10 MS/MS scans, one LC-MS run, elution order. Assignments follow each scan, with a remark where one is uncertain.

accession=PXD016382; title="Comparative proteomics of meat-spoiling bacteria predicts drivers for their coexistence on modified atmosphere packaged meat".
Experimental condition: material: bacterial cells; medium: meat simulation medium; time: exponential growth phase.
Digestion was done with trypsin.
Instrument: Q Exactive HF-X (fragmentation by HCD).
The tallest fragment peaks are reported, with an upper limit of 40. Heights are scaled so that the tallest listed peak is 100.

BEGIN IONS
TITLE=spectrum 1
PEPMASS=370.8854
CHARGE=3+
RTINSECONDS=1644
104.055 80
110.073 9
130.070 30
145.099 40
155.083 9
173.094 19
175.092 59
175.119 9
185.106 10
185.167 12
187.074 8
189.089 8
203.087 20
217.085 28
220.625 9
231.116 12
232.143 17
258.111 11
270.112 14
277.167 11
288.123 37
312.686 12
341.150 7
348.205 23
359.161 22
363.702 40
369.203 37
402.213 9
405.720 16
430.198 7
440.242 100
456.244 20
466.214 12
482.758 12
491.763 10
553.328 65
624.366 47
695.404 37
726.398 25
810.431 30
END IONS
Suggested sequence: TAVIPNDKPR 0.90
Bond coverage: 3 of 9
Identified fragments:
145.099: a2
363.702: y6 2+
726.398: y6
173.094: b2
175.119: y1
155.083: b2-H2O

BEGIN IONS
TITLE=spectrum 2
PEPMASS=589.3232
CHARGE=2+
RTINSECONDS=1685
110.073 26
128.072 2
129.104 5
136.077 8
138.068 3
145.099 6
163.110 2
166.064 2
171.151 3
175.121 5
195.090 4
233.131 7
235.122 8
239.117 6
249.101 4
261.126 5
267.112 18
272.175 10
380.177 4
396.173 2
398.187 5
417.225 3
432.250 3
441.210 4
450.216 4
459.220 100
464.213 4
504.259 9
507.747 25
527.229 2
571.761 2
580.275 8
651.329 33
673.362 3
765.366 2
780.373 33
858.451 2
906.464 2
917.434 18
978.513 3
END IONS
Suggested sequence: KTVYTPTDPR 0.60
Identified fragments:
272.175: y2
136.077: immonium Y
175.121: y1
673.362: b6-NH3
906.464: b8

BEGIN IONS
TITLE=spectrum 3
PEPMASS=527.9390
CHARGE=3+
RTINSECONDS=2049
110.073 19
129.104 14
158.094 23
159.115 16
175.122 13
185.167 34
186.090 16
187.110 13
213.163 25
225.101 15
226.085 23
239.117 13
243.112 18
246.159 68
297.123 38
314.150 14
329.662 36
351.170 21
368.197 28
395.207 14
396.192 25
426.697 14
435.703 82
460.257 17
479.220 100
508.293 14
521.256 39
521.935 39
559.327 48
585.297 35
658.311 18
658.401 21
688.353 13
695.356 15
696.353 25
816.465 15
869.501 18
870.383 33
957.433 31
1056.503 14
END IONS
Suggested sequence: QNAVIVSPDHGGMTR 0.99
Bond coverage: 9 of 14
Identified fragments:
479.220: y9 2+
435.703: y8 2+
521.256: y5
521.935: precursor-H2O 3+
297.123: b3-NH3
329.662: y6 2+
585.297: y11 2+
185.167: int. VI-CO
957.433: y9
213.163: int. VI
396.192: b4-NH3
226.085: b2-NH3
158.094: y1-NH3
110.073: immonium H
658.311: y6
243.112: b2
159.115: int. VS-CO
186.090: int. NA
225.101: b2-H2O
426.697: y8-H2O 2+
508.293: b5-H2O
395.207: b4-H2O
314.150: b3
1056.503: y10
175.122: y1
187.110: int. VS

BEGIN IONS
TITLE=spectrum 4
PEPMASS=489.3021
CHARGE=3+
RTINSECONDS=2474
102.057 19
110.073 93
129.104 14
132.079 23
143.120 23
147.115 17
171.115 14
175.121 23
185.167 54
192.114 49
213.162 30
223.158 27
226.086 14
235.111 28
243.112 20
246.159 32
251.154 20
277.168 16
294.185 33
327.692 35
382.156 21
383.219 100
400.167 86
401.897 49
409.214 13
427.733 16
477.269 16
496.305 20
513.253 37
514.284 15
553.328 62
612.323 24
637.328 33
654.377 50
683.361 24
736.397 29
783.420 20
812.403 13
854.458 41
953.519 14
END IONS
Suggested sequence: VIIIGATHAGTATIK 0.90
Bond coverage: 4 of 14
Identified fragments:
110.073: immonium H
553.328: b12 2+
185.167: a2
213.162: b2
147.115: y1
514.284: y11 2+
953.519: y10-NH3

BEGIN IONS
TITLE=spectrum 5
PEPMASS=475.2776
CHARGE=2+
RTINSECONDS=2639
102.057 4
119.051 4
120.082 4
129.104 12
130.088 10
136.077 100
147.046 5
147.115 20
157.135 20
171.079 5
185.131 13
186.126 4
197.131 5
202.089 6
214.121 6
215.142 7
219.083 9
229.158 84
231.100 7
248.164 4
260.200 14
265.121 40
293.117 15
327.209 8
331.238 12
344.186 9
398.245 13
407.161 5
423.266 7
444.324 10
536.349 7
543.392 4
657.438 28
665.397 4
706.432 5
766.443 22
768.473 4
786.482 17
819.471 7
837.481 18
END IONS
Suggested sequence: YENVLAIK 0.99
Bond coverage: 7 of 7
Identified fragments:
136.077: immonium Y
265.121: a2
657.438: y6
147.115: y1
786.482: y7
293.117: b2
260.200: y2
398.245: int. NVLA
331.238: y3
129.104: y1-H2O
444.324: y4
130.088: y1-NH3
327.209: int. NVL
214.121: int. NV
407.161: b3
543.392: y5
186.126: int. NV-CO
102.057: immonium E
768.473: y7-H2O
Likely co-fragmented peptide: IATELYLK, 2+, precursor 475.79. Ions: b2 185.131, y3 423.266, y4 536.349, y5 665.397, y6 766.443, y7 837.481

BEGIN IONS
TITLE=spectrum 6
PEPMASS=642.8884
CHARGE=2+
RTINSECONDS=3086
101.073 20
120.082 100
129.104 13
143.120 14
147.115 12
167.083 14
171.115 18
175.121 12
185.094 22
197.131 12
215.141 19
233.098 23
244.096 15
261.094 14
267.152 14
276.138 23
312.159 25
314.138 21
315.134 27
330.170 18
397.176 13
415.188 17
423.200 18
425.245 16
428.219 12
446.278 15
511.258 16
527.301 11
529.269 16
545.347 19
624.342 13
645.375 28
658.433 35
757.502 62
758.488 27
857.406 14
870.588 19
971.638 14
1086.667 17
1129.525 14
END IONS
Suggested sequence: TPDTIVIVATVR 0.99
Bond coverage: 8 of 11
Identified fragments:
757.502: y7
658.433: y6
312.159: int. DTI-H2O
314.138: b3
545.347: y5
870.588: y8
330.170: int. DTI
171.115: a2
415.188: b4
1086.667: y10
446.278: y4
971.638: y9
397.176: b4-H2O
175.121: y1

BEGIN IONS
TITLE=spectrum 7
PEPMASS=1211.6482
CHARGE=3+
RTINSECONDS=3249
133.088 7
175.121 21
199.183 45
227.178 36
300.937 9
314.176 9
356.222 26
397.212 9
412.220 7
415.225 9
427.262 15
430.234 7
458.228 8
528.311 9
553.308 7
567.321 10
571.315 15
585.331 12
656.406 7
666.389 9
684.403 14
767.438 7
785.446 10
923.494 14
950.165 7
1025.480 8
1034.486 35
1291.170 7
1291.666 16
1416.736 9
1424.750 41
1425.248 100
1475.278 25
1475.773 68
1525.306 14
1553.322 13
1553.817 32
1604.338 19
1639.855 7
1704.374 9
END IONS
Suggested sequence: IIEATGVTPAVNQNEIHPYWIQNSLLQANKDR 0.90
Bond coverage: 10 of 31
Identified fragments:
1425.248: y24 2+ isotope
1475.773: y25 2+ isotope
199.183: a2
1424.750: y24 2+
227.178: b2
1553.817: y27 2+ isotope
356.222: b3
1475.278: y25 2+
175.121: y1
1291.666: y21 2+ isotope
427.262: b4
571.315: y10-NH3 2+
684.403: b7
923.494: y15 2+
1553.322: y27 2+
585.331: b6
785.446: b8
567.321: b6-H2O
528.311: b5
314.176: int. IEA
666.389: b7-H2O
415.225: int. IEAT
767.438: b8-H2O
1291.170: y21 2+
656.406: a7

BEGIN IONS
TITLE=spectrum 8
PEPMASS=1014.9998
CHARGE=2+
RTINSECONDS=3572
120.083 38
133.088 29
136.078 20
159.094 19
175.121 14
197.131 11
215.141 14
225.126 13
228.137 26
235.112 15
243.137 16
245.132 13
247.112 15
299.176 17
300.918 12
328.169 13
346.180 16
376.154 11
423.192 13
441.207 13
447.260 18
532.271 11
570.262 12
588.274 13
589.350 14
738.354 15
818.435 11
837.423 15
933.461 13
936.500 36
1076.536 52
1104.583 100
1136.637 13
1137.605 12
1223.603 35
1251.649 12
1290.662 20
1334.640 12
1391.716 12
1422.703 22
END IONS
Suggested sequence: YTEPFTWPAVVSDNFQK 0.90
Bond coverage: 7 of 16
Identified fragments:
1104.583: y10
120.083: immonium F
936.500: y8
136.078: immonium Y
1290.662: y11
159.094: immonium W
346.180: int. PFT
738.354: y6
247.112: b2-H2O
837.423: y7
933.461: y16 2+
328.169: int. PFT-H2O
1391.716: y12
376.154: b3-H2O
Likely co-fragmented peptide: ELESFAQFGSDLDAATQAK, 2+, precursor 1014.49. Ions: b2 243.137, y4 447.260, y11 1076.536, y12 1223.603, y14 1422.703

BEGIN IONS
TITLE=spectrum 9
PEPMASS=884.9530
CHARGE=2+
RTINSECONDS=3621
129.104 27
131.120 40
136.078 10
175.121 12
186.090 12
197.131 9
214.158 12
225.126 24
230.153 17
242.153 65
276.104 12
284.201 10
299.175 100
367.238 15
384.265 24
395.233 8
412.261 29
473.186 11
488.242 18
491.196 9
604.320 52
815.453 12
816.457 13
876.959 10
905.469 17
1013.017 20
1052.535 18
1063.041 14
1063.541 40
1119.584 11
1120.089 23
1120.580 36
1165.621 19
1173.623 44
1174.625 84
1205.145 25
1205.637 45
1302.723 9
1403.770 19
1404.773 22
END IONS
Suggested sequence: M(+15.99)QNTILFGMIPAGMTK 0.90
Bond coverage: 6 of 15
Identified fragments:
604.320: y6
129.104: y1-H2O
1165.621: y11
1052.535: y10
905.469: y9
230.153: y2-H2O
276.104: b2
473.186: b4-H2O
491.196: b4

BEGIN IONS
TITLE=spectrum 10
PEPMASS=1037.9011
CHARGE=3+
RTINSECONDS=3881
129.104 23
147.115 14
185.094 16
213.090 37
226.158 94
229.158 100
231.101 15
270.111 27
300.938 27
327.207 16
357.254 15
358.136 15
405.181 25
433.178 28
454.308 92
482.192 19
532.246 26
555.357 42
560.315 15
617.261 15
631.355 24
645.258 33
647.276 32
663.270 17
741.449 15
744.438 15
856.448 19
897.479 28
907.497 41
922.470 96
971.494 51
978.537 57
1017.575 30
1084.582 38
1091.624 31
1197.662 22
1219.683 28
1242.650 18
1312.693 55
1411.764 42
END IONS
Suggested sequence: LLAQQVGTHVLQDFNEVQIAYLANDALK 0.90
Bond coverage: 9 of 27
Identified fragments:
978.537: y9
907.497: y8
1091.624: y10
1219.683: y11
897.479: b16 2+
631.355: y6
129.104: y1-H2O
560.315: y5
744.438: y7
147.115: y1